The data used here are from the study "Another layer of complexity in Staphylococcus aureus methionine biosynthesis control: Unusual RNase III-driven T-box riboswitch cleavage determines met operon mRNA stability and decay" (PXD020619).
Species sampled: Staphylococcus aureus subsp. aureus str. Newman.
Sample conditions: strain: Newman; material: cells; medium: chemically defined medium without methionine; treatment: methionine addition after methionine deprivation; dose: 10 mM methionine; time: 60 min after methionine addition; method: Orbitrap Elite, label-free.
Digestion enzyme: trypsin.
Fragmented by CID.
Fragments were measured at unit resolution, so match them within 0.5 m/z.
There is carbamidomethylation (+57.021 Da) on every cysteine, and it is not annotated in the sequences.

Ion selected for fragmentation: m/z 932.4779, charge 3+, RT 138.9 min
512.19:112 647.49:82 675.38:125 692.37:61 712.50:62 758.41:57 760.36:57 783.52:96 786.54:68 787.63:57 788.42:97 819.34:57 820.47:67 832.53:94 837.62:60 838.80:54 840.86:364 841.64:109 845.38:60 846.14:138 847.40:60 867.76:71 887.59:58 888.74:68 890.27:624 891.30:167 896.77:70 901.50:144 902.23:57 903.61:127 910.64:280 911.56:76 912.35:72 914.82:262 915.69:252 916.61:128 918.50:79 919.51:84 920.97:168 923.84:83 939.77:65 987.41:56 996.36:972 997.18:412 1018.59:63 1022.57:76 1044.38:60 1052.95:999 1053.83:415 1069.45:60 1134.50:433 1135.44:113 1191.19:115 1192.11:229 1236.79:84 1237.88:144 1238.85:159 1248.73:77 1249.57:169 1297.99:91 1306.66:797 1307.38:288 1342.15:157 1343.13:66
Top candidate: unknown
Observed mass: 2794.412 Da